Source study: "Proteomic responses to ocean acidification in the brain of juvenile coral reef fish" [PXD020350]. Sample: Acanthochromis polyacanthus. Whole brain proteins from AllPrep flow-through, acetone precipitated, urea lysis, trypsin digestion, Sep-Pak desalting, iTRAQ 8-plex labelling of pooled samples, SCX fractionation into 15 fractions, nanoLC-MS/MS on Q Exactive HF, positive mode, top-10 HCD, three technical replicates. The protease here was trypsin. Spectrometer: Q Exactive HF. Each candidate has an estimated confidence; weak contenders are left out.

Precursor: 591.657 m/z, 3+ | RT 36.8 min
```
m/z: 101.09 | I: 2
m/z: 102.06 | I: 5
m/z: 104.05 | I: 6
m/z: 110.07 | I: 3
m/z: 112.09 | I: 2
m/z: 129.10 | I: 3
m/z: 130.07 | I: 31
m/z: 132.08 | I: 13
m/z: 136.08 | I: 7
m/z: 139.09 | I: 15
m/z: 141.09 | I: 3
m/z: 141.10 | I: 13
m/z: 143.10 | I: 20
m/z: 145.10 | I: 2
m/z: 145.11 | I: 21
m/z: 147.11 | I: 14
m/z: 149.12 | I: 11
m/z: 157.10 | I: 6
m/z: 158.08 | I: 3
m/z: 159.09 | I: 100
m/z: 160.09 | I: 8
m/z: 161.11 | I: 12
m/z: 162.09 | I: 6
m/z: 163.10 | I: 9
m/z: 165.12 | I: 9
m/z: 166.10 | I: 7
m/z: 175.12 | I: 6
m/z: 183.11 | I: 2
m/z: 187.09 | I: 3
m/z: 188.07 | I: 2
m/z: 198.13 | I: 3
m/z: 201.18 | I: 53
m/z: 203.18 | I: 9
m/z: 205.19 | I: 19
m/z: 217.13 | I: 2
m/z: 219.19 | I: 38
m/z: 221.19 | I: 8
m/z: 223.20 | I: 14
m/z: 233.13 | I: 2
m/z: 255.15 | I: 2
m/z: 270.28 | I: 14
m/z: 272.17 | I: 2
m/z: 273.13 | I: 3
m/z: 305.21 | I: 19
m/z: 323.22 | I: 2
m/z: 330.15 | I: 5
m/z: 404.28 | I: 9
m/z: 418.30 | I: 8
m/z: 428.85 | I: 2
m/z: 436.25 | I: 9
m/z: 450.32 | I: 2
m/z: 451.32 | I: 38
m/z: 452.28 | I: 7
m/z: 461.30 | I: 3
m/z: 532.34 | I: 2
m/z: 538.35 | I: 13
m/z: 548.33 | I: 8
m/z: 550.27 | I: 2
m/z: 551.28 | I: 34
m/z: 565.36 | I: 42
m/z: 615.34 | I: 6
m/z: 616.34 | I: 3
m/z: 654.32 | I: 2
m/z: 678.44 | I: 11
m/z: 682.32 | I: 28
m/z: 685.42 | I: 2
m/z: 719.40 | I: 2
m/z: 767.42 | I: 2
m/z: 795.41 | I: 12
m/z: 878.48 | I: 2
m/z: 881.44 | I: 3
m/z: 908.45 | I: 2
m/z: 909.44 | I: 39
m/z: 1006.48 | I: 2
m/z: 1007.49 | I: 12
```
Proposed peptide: (+304.21)-MDMLNWLNK(+304.21) (0.99)
Modified residues: an iTRAQ 8-plex tag on the N-terminus and an iTRAQ 8-plex tag on K9
Formula: C65[13C]14H129N19[15N]2O20S2
Protein: Carboxymethylenebutenolidase homolog (A0A3Q1GLR8)
Location: 235-243
Species: Acanthochromis polyacanthus
Order not fixed by the main ion series: none
Identified fragments: 104.05 M immonium, 159.09 W immonium, 305.21 tag ion, 436.25 b1, 451.32 y1, 548.33 y2-17, 551.28 b2, 565.36 y2, 654.32 a3, 678.44 y3, 682.32 b3, 795.41 b4, 909.44 b5